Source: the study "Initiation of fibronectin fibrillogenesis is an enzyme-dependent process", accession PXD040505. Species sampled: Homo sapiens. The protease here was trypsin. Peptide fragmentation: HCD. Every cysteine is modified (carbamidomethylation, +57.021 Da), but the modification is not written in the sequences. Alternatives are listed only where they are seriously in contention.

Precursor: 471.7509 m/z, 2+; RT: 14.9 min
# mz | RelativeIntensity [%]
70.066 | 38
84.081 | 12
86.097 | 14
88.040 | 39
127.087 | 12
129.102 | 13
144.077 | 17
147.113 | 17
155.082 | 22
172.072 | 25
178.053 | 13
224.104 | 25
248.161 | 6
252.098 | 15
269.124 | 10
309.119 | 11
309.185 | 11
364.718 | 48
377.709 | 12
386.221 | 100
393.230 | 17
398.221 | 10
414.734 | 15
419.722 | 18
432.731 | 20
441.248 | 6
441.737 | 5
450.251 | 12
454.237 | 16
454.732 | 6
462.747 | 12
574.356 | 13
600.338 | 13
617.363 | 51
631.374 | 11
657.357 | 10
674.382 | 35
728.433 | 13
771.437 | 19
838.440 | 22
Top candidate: NGPGPTK[Carbamyl]TK [85%] or other [15%]
Precursor mass error: -6.1 ppm
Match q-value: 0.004
From protein: Fibronectin (FN1, P02751)
Order not shown by the fragments: P5-K7
Explained peaks: 70.066 -> immonium P, 84.081 -> immonium K-NH3, 127.087 -> internal GP-CO, 129.102 -> y1-H2O, 144.077 -> a2, 147.113 -> y1, 155.082 -> internal GP, 172.072 -> b2, 248.161 -> y2, 252.098 -> b3-NH3, 269.124 -> b3, 309.119 -> b4-NH3, 309.185 -> y5++, 377.709 -> y7-NH3++, 386.221 -> y7++, 414.734 -> y8++, 462.747 -> precursor-H2O++, 600.338 -> y5-NH3, 617.363 -> y5, 657.357 -> y6-NH3, 674.382 -> y6, 771.437 -> y7